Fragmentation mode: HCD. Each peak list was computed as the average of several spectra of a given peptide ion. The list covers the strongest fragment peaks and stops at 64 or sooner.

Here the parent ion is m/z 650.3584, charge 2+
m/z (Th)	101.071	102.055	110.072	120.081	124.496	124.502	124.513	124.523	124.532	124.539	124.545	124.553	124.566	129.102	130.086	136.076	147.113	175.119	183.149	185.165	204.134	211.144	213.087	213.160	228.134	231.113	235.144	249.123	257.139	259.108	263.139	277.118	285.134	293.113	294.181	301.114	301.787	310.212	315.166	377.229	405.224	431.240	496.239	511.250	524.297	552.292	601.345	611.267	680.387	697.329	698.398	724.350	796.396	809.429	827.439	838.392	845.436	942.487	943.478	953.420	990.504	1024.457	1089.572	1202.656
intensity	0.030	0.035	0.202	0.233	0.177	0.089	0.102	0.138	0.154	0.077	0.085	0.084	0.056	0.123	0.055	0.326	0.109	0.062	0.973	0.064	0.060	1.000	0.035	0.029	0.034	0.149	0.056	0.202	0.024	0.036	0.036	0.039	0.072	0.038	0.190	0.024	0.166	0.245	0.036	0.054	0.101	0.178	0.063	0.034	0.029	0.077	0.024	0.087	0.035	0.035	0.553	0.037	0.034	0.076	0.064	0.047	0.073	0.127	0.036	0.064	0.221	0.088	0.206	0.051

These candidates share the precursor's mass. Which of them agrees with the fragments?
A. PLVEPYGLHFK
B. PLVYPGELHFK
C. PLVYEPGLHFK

Result: C, PLVYEPGLHFK. Matched fragment ions of the b and y series: 9 for A, 9 for B and 11 for C.

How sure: 0.99
Peak labels:
102.055 E immonium
110.072 H immonium
120.081 F immonium
129.102 y1-H2O
130.086 y1-NH3
136.076 Y immonium
147.113 y1
183.149 a2
185.165 int LV-CO
211.144 b2
213.160 int LV
235.144 int VY-CO
257.139 int HF-CO
263.139 int VY
285.134 int HF
293.113 int YE
294.181 y2
310.212 b3
405.224 int PGLH
431.240 y3
552.292 int PGLHF
601.345 y5
698.398 y6
809.429 y7-H2O
827.439 y7
990.504 y8
1089.572 y9
1202.656 y10